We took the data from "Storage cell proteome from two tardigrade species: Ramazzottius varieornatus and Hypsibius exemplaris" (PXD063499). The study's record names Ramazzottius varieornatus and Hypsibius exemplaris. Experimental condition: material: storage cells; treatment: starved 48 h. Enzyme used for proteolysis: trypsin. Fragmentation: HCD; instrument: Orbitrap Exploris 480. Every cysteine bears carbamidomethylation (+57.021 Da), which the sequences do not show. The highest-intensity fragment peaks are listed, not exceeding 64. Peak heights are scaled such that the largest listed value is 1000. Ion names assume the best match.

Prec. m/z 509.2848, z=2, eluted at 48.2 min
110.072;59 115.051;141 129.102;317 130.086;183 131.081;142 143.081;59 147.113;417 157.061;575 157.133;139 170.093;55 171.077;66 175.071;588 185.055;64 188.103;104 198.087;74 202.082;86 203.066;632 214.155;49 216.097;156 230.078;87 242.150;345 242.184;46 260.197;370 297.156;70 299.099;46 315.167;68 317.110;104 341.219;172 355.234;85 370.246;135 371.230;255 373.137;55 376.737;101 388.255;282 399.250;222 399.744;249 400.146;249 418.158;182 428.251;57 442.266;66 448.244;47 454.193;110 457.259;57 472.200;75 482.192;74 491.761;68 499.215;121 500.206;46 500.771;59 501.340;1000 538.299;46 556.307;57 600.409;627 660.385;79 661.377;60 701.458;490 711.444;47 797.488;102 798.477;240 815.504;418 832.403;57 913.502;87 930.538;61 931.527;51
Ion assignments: 147.11 y1; 260.20 y2; 388.26 y3; 501.34 y4; 600.41 y5; 701.46 y6; 815.50 y7; 930.54 y8; 203.07 b2; 317.11 b3; 418.16 b4; 129.10 y1-H2O; 130.09 y1-NH3; 370.25 y3-H2O; 371.23 y3-NH3; 797.49 y7-H2O; 798.48 y7-NH3; 399.25 y7-H2O^2; 399.74 y7-NH3^2; 913.50 y8-NH3; 457.26 y8-NH3^2; 185.06 b2-H2O; 299.10 b3-H2O; 400.15 b4-H2O; 499.22 b5-H2O; 500.21 b5-NH3; 175.07 a2; 500.77 prec-NH3^2; 188.10 internal NT-CO; 198.09 internal NT-H2O; 202.08 internal DN-CO; 214.16 internal IQ-CO; 216.10 internal NT; 230.08 internal DN; 242.15 internal IQ; 297.16 internal NTV-H2O; 315.17 internal NTV; 341.22 internal VIQ; 355.23 internal IQI; 428.25 internal NTVI; 442.27 internal TVIQ
Sequence: SDNTVIQIK
Reliability: 0.99
Chemical formula: C43H76N12O16
Calculated mass: 1016.5502 Da
Explained intensity: 80%
Backbone bonds with an ion: 8 of 8
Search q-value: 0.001
From protein: Transcription factor BTF3 (RvY_02210-1, A0A1D1UJR5)
Neutral mass: 1016.555 Da
Order not fixed by the main ion series: none